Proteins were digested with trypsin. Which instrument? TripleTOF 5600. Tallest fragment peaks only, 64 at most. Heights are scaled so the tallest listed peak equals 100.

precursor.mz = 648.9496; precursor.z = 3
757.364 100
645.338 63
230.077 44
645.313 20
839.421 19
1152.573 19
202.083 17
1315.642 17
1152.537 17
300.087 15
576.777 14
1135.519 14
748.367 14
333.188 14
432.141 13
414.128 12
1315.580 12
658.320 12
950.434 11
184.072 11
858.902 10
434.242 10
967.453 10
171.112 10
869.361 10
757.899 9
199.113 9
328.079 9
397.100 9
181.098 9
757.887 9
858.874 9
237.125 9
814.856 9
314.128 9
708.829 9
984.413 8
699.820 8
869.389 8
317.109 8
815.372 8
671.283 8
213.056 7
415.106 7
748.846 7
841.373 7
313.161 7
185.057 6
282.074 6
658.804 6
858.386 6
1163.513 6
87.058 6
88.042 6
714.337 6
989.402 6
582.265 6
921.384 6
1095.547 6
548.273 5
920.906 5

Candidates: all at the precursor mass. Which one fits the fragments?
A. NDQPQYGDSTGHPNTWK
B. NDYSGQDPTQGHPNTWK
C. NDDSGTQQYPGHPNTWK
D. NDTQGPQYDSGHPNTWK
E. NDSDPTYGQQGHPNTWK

The peptide is NDSDPTYGQQGHPNTWK (E). Matched b and y ions per candidate: 7 for A, 7 for B, 9 for C, 7 for D and 16 for E.

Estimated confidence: confident
Fragment ions:
202.083 → a2
230.077 → b2
300.087 → b3-NH3
317.109 → b3
333.188 → y2
414.128 → b4-H2O
415.106 → b4-NH3
432.141 → b4
434.242 → y3
548.273 → y4
576.777 → y10++
645.338 → y5
658.320 → y11++
699.820 → y12-H2O++
708.829 → y12++
748.367 → y13-H2O++
748.846 → y13-NH3++
757.364 → y13++
839.421 → y7
858.386 → y15++
950.434 → y8-NH3
1095.547 → y9
1135.519 → y10-NH3
1152.537 → y10
1315.642 → y11